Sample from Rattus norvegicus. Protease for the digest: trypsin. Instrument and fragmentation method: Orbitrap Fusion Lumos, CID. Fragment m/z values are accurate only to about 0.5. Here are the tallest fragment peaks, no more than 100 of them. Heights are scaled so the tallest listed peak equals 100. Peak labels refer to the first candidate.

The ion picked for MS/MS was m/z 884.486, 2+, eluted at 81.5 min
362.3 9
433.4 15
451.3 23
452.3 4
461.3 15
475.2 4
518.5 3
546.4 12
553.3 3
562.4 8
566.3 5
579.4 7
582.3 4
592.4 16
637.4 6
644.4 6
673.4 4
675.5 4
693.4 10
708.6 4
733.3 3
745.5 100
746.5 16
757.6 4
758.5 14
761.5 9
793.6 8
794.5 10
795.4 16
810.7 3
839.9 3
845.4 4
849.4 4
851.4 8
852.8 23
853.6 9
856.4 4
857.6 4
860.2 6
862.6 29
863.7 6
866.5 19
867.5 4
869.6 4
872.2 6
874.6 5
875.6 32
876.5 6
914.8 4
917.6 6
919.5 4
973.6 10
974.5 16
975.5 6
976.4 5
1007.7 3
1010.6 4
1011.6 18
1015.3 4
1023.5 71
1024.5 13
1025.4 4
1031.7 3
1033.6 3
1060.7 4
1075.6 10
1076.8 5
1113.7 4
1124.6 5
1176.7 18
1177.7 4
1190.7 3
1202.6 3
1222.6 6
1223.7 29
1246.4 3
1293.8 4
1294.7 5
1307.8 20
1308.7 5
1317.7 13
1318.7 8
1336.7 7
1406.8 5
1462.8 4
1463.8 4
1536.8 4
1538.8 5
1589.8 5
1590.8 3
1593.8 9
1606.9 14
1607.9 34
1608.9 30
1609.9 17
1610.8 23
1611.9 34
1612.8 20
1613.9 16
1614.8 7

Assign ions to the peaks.
644.4 = y6, 745.5 = y7, 917.6 = y9, 974.5 = y10, 1075.6 = y11, 1176.7 = y12, 1307.8 = y13, 1406.8 = y14, 362.3 = b1, 461.3 = b2, 592.4 = b3, 693.4 = b4, 794.5 = b5, 851.4 = b6, 1023.5 = b8, 1124.6 = b9, 1294.7 = b11, 1593.8 = b14, 675.5 = b4-H2O, 1462.8 = b13-H2O, 433.4 = a2, 875.6 = p-H2O^2+, 746.5 = y7 isotope, 975.5 = y10 isotope, 1024.5 = b8 isotope, 1076.8 = y11 isotope, 1177.7 = y12 isotope, 1308.7 = y13 isotope

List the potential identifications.
[TMTpro]-GVMTTGGDTGLSVIR
Probability correct: 99%
Alternatives: none